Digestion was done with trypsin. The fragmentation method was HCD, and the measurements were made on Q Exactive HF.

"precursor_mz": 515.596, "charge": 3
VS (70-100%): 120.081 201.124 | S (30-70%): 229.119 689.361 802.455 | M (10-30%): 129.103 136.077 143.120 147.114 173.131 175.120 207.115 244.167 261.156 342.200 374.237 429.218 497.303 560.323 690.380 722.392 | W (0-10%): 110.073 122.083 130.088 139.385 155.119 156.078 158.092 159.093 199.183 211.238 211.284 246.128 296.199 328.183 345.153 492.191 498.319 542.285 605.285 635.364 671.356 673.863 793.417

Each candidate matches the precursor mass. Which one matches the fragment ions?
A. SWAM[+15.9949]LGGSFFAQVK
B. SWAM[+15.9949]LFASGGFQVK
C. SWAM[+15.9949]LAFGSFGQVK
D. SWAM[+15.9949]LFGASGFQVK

The answer is B.

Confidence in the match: 99%
Labelled peaks: imm(F) 120.081, y1-H2O 129.103, y1-NH3 130.088, y1 147.114, imm(W) 159.093, a2 246.128, y4++ 261.156, b3 345.153, y3 374.237, b4 492.191, b5 605.285, y6 635.364, y7 722.392, y8 793.417